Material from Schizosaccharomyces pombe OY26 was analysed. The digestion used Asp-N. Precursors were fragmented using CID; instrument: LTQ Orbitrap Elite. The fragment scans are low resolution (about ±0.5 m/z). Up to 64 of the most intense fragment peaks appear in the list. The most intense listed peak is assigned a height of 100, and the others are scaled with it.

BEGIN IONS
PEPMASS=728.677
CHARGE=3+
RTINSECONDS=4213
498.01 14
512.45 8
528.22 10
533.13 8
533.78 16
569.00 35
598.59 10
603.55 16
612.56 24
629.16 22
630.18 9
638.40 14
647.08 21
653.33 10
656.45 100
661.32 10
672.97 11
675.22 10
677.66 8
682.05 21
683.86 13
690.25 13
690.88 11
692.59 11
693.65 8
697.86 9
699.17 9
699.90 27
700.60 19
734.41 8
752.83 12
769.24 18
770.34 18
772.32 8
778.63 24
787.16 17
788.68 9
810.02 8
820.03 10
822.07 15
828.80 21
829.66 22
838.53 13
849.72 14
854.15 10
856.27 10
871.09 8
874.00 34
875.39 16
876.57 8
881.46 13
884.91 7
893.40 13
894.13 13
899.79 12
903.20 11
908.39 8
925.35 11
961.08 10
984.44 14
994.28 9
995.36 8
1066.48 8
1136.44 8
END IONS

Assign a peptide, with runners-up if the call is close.
DLPRVGNEIAASSSSATEENH, 99%

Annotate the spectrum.
528.22 is y4; 533.13 is b10 2+; 569.00 is b11 2+; 612.56 is b12 2+; 629.16 is y5; 630.18 is y5 isotope; 638.40 is b6; 699.17 is b14 2+; 769.24 is y7-H2O or b16-H2O 2+; 787.16 is y7; 828.80 is b17 2+; 856.27 is y8-H2O; 874.00 is y8; 881.46 is b8; 893.40 is b18 2+; 961.08 is y9; 994.28 is b9; 1136.44 is b11

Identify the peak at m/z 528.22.
Ion: y4. m/z: 528.22. Corresponds to the last 4 residues (EENH), charge 1+.

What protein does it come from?
Probable choline-phosphate cytidylyltransferase (SPCC1827.02c, O74975), residues 342 to 362.

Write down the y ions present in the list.
y4, y5, y7, y8 and y9.

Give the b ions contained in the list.
b6, b8, b9, b10, b11, b12, b14, b17 and b18.